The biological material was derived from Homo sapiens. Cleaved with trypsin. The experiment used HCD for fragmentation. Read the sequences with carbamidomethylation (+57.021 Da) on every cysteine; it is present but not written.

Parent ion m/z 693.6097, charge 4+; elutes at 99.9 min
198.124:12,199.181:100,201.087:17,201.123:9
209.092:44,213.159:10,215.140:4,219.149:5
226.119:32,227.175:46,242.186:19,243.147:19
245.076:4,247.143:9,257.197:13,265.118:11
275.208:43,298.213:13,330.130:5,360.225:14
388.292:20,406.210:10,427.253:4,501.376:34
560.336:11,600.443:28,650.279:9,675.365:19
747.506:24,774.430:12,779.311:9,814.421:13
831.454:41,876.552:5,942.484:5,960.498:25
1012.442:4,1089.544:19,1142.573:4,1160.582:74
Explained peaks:
y2	275.208
y3	388.292
y4	501.376
y5	600.443
y6	747.506
y7	876.552
b2	243.147
b3	406.210
b5	650.279
b6	779.311
b16^2	1012.442
y2-H2O	257.197
b2-NH3	226.119
internal-FVL	360.225
Best match: NKYEDEINKRTEMENEFVLIKK via the M+1 peak
Match confidence: 90%
Mods: none
Theoretical neutral mass: 2769.4007 Da
Neutral mass: 2770.410 Da (M+1 peak)
Stretches of unproven order: N1-K2, E4-D5, I7-N15